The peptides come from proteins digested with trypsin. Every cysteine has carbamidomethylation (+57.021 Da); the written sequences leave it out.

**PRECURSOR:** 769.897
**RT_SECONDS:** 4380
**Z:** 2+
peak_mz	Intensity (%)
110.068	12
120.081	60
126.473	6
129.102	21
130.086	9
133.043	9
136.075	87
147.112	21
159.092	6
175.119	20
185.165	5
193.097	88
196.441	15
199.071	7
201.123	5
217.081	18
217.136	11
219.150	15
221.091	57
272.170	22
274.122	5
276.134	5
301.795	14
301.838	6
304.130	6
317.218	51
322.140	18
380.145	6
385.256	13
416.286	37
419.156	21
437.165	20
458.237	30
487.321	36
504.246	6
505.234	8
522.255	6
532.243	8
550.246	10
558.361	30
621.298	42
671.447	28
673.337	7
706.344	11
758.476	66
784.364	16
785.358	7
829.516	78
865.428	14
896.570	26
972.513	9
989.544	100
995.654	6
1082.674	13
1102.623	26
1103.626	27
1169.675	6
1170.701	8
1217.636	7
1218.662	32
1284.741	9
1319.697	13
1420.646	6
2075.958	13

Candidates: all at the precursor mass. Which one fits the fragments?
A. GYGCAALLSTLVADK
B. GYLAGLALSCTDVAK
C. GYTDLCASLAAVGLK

C
Matches among the b and y ions: 2 for A, 3 for B and 14 for C.

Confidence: almost certain, 99%
Explained peaks: 129.102 -> y1-H2O | 130.086 -> y1-NH3 | 133.043 -> immonium C(cam) | 136.075 -> immonium Y | 147.112 -> y1 | 193.097 -> a2 | 199.071 -> internal TD-H2O | 201.123 -> internal SL | 217.081 -> internal TD | 221.091 -> b2 | 274.122 -> internal LC | 304.130 -> b3-H2O | 317.218 -> y3 | 322.140 -> b3 | 380.145 -> internal YTD | 416.286 -> y4 | 419.156 -> b4-H2O | 437.165 -> b4 | 487.321 -> y5 | 522.255 -> a5 | 532.243 -> b5-H2O | 550.246 -> b5 | 558.361 -> y6 | 671.447 -> y7 | 758.476 -> y8 | 829.516 -> y9 | 972.513 -> y10-NH3 | 989.544 -> y10 | 1102.623 -> y11 | 1103.626 -> y11 M+1